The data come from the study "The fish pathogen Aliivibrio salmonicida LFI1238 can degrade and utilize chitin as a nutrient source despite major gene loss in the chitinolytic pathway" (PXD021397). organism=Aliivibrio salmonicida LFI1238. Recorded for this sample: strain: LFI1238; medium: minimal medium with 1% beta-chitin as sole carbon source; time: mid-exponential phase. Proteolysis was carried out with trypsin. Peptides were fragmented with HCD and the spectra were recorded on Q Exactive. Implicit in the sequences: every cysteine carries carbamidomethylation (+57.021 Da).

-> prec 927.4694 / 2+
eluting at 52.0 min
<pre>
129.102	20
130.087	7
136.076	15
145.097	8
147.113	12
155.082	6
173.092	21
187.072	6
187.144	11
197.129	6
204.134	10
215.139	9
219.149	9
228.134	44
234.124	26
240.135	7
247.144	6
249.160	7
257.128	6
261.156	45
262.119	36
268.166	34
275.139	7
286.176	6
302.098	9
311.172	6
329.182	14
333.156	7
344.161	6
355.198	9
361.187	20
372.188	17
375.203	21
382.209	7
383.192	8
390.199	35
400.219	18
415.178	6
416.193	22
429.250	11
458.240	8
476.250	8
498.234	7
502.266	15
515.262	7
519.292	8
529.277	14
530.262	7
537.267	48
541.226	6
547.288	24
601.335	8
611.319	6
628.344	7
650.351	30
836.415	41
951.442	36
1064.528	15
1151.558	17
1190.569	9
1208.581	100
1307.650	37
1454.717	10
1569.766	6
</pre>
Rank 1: ATINFVGSIDGELFEGGK
Posterior probability: 0.99
PTMs: none
Elemental formula: C83H128N20O28
Theoretical neutral mass: 1852.9207 Da
Share of listed intensity explained: 84%
Cleavages seen: 15 of 17
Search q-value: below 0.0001
Species: Aliivibrio salmonicida
Observed mass: 1852.924 Da
Order taken from the database: A1-T2, G11-E12
Interpreted peaks:
y1-H2O: 129.102
y1-NH3: 130.087
a2: 145.097
y1: 147.113
b2-H2O: 155.082
b2: 173.092
int GE: 187.072
int TI-CO: 187.144
int TI-H2O: 197.129
y2: 204.134
int TI: 215.139
int FV-CO: 219.149
int IN: 228.134
int NF-CO: 234.124
int FV: 247.144
y3: 261.156
int NF: 262.119
b3-H2O: 268.166
b3: 286.176
int DGE: 302.098
int TIN-H2O: 311.172
int TIN: 329.182
int NFV: 361.187
y4-H2O: 372.188
int INF: 375.203
b4-H2O: 382.209
b4-NH3: 383.192
y4: 390.199
b4: 400.219
int TINF: 476.250
a5: 519.292
b5-H2O: 529.277
b5-NH3: 530.262
y5: 537.267
b5: 547.288
b6-H2O: 628.344
y6: 650.351
y8: 836.415
y9: 951.442
y10: 1064.528
y11: 1151.558
y12-H2O: 1190.569
y12: 1208.581
y13: 1307.650
y14: 1454.717